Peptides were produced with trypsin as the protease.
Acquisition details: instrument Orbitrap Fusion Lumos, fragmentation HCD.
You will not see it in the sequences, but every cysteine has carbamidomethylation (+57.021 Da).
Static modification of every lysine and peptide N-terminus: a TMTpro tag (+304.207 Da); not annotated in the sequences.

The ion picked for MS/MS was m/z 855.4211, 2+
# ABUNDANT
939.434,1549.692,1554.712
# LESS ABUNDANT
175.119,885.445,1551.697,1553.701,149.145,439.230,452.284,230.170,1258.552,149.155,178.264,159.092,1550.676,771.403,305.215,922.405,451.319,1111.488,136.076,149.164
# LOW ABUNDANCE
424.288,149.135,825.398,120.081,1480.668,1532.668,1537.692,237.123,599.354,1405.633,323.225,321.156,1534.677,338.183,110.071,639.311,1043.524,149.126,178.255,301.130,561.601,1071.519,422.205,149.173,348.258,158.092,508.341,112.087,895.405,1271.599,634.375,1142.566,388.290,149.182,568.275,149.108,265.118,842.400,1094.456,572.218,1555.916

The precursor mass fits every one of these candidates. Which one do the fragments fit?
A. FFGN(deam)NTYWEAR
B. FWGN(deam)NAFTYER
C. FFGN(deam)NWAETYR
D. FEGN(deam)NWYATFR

Best fit: C

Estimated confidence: confident
Peak labels:
- 939.434: y7
- 175.119: y1
- 885.445: b5
- 439.230: y3
- 452.284: b1
- 1258.552: y10
- 159.092: W immonium
- 771.403: b4
- 305.215: intact tag
- 922.405: y7-NH3
- 1111.488: y9
- 136.076: Y immonium
- 424.288: a1
- 825.398: y6
- 120.081: F immonium
- 237.123: internal-TY-CO
- 599.354: b2
- 321.156: y2-NH3
- 338.183: y2
- 639.311: y5
- 1043.524: a6
- 301.130: internal-NW
- 1071.519: b6
- 422.205: y3-NH3
- 158.092: y1-NH3
- 112.087: R-NH3 immonium
- 1271.599: b8
- 1142.566: b7
- 568.275: y4
- 265.118: internal-TY
- 1094.456: y9-NH3